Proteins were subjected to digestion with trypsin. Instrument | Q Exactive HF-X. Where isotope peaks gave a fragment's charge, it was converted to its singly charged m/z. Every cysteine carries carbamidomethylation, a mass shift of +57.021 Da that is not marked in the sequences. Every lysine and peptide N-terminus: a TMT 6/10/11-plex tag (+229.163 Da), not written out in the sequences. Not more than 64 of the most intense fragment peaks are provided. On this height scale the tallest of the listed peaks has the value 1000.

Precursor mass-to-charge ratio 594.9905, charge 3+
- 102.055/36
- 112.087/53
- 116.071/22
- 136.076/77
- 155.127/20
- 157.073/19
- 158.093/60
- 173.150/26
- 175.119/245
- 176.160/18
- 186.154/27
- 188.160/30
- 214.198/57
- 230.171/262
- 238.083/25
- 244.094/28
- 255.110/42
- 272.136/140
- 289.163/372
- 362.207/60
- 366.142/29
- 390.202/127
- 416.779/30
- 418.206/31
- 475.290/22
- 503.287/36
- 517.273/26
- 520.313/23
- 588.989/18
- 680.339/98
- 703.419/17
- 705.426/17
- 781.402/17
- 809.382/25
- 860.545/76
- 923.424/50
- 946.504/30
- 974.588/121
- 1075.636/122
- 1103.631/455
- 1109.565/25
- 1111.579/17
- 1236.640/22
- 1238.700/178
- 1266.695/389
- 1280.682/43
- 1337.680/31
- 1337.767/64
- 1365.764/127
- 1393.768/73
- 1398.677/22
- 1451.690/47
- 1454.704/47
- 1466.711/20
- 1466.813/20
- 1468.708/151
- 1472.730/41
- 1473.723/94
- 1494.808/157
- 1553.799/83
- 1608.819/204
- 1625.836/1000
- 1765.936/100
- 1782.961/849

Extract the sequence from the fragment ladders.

Taking the precursor at m/z 594.9905 with its charge of 3+, we get a neutral mass of 1781.950 Da.

The y series goes from the C-terminus, and its starting value is water plus a proton (19.018):
y1 175.119: +156.101 = R
y2 289.163: +114.044 = N
y3 418.206: +129.043 = E
y4 517.273: +99.067 = V
y5 680.339: +163.066 = Y
y6 809.382: +129.043 = E
y7 923.424: +114.042 = N
y8 1280.682: +357.258 = K(+229.16)
y9 1393.768: +113.086 = L/I
Between the last y ion and the whole peptide (MH+): 389.19 = C(+57.02) with the terminal +229.16

We read the b series from the N-terminus, starting from a proton (1.007):
b1 390.202: +389.195 = C(+57.02) with the terminal +229.16
b2 503.287: +113.085 = L/I
b3 860.545: +357.258 = K(+229.16)
b4 974.588: +114.043 = N
b5 1103.631: +129.043 = E
b6 1266.695: +163.064 = Y
b7 1365.764: +99.069 = V
b8 1494.808: +129.044 = E
Step from the last b ion to MH+ less water: 270.14 = a gap that could be N + R

The peptide in the match is CLKNEYVENR, at 1781.950 Da by calculation. Note that the steps do not separate L from I.

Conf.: confident
Assigned peaks:
175.119,y1 +R
289.163,y2 +N
418.206,y3 +E
517.273,y4 +V
680.339,y5 +Y
809.382,y6 +E
923.424,y7 +N
1280.682,y8 +K
1393.768,y9 +L
390.202,b1 +C
503.287,b2 +L
860.545,b3 +K
974.588,b4 +N
1103.631,b5 +E
1266.695,b6 +Y
1365.764,b7 +V
1494.808,b8 +E
158.093,y1-17
272.136,y2-17
362.207,a1
475.290,a2
1075.636,a5
1238.700,a6
1337.767,a7
1466.813,a8
588.989,precursor-18^3+
1782.961,precursor
244.094,int. NE
102.055,E immonium
112.087,R-17 immonium
136.076,Y immonium
230.171,whole tag